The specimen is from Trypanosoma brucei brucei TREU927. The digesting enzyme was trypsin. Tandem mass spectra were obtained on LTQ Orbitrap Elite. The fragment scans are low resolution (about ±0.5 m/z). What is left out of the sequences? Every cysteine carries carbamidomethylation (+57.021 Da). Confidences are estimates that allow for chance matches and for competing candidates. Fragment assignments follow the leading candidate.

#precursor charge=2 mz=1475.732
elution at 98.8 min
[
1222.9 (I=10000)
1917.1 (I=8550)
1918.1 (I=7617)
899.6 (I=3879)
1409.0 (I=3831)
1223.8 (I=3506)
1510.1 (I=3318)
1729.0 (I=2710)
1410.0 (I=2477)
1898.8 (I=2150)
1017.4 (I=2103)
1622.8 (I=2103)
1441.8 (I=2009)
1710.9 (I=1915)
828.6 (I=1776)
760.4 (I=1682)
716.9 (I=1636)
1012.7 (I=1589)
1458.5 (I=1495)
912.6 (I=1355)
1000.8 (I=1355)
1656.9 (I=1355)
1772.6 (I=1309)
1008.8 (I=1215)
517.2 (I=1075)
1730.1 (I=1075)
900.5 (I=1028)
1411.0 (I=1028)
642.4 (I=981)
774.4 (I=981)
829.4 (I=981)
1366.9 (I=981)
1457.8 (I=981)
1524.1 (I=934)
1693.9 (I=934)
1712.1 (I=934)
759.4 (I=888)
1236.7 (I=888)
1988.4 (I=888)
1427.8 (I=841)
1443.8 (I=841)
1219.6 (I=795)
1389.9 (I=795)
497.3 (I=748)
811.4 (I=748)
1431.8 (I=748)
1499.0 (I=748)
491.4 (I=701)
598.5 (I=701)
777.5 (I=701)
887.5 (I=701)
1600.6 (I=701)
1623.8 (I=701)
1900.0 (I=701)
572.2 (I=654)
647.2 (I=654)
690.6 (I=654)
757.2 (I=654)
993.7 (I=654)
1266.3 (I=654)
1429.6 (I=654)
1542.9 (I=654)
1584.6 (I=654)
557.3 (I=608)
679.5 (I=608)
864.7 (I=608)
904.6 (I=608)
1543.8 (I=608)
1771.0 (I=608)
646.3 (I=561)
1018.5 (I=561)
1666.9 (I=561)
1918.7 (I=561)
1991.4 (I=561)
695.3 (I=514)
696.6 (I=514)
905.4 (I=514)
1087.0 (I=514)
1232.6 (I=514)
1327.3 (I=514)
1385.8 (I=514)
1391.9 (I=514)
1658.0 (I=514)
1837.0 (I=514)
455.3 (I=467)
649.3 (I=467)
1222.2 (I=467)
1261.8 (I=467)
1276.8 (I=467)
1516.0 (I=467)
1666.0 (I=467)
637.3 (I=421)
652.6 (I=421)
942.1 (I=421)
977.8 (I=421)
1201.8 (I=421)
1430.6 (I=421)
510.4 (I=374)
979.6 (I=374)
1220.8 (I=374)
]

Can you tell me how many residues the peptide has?
The peptide is 26 residues long.

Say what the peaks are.
  642.4 y6
  828.6 y8
  899.6 y9
  1012.7 y10
  1222.9 y12
  1409.0 y13
  1510.1 y14
  1656.9 y15
  1917.1 y17
  777.5 b7
  1441.8 b12
  1542.9 b13
  1729.0 b14
  510.4 y4-H2O
  811.4 y8-NH3
  1391.9 y13-NH3
  646.3 b6-H2O
  759.4 b7-H2O
  760.4 b7-NH3
  887.5 b8-H2O
  1017.4 b9-NH3
  1276.8 b11-H2O
  1710.9 b14-H2O
  829.4 y8 isotope
  900.5 y9 isotope
  1018.5 b9-NH3 isotope
  1223.8 y12 isotope
  1410.0 y13 isotope
  1543.8 b13 isotope
  1658.0 y15 isotope
  1730.1 b14 isotope
  1918.1 y17 isotope

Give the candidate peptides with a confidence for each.
SALMFNLQEPYFTWPLIAADGGYAFK, almost certain, 99%

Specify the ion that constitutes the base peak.
m/z 1222.9, ion y12, the last 12 residues (PLIAADGGYAFK), charge 1+.

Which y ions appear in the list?
y6, y8, y9, y10, y12, y13, y14, y15 and y17.